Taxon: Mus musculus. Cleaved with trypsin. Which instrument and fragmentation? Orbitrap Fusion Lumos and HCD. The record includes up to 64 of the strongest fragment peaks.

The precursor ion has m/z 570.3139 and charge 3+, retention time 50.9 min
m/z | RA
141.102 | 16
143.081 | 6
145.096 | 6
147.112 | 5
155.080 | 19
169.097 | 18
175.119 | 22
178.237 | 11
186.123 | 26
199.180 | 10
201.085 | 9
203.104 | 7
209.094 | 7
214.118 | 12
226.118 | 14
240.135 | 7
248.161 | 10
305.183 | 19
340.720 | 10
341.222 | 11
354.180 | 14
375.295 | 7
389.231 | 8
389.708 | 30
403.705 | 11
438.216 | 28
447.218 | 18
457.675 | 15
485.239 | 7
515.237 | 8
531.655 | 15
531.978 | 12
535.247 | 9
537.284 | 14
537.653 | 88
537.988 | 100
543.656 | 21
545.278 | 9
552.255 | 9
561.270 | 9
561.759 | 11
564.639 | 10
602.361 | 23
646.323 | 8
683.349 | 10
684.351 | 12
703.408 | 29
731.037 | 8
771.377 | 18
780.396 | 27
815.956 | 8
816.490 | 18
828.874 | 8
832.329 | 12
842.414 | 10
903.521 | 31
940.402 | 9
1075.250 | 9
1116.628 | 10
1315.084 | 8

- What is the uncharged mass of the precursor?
  With 1.00728 as the proton mass, (m/z − 1.00728) × 3 = 1707.920 Da.

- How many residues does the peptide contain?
  Residues: 15.

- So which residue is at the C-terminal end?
  That is arginine (R).

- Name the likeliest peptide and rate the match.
  RRLS(ph)NVSLTGLGTVR
P(correct): 99%

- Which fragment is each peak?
  175.119: y1+ | 248.161: b4-H3PO4++ | 305.183: b5-H3PO4++ | 403.705: b6++ | 438.216: b7-H2O++ | 447.218: b7++ | 537.653: prec-H3PO4+++ | 537.988: prec-H3PO4+++ 13C | 545.278: b9-H2O++ | 564.639: prec-NH3+++ | 602.361: y6+ | 703.408: y7+ | 816.490: y8+ | 903.521: y9+ | 1116.628: y11+

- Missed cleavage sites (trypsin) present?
  The missed-cleavage count is 2, with no cut after R1 and R2.

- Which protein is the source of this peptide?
  Serine/threonine-protein kinase D1 (Prkd1, Q62101), residues 200 to 214.

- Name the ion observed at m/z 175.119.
  m/z 175.119, ion y1+, the last residue (R), charge 1+.